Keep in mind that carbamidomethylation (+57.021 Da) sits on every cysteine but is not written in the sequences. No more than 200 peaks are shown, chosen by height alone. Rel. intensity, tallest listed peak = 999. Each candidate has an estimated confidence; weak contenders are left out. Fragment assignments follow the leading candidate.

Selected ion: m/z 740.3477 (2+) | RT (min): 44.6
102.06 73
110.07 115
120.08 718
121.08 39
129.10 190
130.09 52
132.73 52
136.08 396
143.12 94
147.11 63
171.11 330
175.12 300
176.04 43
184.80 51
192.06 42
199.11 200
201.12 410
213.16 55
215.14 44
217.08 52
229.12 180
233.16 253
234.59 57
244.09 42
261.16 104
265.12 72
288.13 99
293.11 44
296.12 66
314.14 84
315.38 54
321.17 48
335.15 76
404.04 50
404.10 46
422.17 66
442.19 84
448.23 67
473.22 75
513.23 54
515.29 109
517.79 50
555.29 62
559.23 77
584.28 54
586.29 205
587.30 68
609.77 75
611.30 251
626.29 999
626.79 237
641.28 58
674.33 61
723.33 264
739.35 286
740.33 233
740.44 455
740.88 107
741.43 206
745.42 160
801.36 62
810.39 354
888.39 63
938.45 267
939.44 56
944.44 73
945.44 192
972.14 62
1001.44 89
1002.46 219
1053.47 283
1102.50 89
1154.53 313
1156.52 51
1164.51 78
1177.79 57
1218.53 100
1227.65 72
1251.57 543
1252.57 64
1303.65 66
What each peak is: {"175.12": "y(1)", "335.15": "y(2)", "448.23": "y(3)", "611.30": "y(4)", "810.39": "y(6)", "938.45": "y(7)", "1053.47": "y(8)", "1154.53": "y(9)", "1251.57": "y(10)", "626.29": "y(10)++", "229.12": "b(2)", "723.33": "b(7)-H2O", "201.12": "a(2)", "171.11": "int PT-CO", "199.11": "int PT", "217.08": "int TD", "244.09": "int DQ", "296.12": "int PTD-H2O", "314.14": "int PTD", "442.19": "int PTDQ", "513.23": "int PTDQA", "102.06": "E immonium", "136.08": "Y immonium", "626.79": "y(10)++ 13C", "1252.57": "y(10) 13C"}
Possible sequences: {"VEPTDQAQYLCR": "99%"}
Modified residues: only the fixed ones | Monoisotopic mass: 1478.6824 Da | Bonds covered: 9 of 11 | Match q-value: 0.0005 | Peptide ends: one end was not made by the enzyme | Residues the ladder does not order: V1-E2, A7-Q8

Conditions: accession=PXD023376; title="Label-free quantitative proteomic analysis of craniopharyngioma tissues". Taxon: Homo sapiens. Sample conditions: material: tumor tissue; clinical group: papillary craniopharyngioma. Protease used: trypsin. Fragmentation was carried out by HCD, with Q Exactive Plus as the instrument.